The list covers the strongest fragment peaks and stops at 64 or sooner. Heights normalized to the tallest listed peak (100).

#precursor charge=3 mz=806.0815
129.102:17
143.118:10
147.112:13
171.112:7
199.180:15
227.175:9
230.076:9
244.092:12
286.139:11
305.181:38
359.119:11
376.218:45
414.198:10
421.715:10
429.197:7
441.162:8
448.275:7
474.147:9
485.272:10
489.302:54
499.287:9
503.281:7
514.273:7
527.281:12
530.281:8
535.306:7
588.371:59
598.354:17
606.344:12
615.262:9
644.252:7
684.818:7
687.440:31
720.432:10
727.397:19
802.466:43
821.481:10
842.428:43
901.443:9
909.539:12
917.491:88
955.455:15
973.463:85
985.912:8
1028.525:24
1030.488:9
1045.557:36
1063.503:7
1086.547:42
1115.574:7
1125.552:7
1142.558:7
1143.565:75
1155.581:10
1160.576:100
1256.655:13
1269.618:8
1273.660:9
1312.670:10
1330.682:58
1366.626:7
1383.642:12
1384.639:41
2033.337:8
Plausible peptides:
1. VKQEIEDMIGLDQDDVVLASAK [firm, 99%]
Modifications: none
Formula: C103H174N26O38S
Calculated monoisotopic mass: 2415.2203 Da
Mass error: +1.0 ppm
Intensity explained: 80%
Backbone bonds with an ion: 17 of 21
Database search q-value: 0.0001
From protein: Elongation factor 4 (lepA, P65271)
Protein positions: 152-173
Fragment assignments: y1 (147.112); y3 (305.181); y4 (376.218); y5 (489.302); y6 (588.371); y7 (687.440); y8 (802.466); y9 (917.491); y10 (1045.557); y11 (1160.576); y12 (1273.660); y13 (1330.682); b4 (485.272); b5 (598.354); b6 (727.397); b7 (842.428); b7^2 (421.715); b8 (973.463); b9 (1086.547); b10 (1143.565); b11 (1256.655); y1-H2O (129.102); y10-NH3 (1028.525); y10-H2O^2 (514.273); y11-H2O (1142.558); y13-H2O (1312.670); b8-H2O (955.455); b10-H2O (1125.552); a10 (1115.574); int IG-CO (143.118); int IG (171.112); int DQ (244.092); int GLD (286.139); int DQD (359.119); int GLDQ (414.198); int DDVV (429.197); int DQDD (474.147); int KQEI (499.287)

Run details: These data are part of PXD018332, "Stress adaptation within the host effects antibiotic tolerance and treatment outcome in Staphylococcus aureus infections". The biological material was derived from Staphylococcus aureus. Sample conditions: extract: insoluble protein fraction, trypsin digest. Enzyme: trypsin. The peptides were measured on Q Exactive.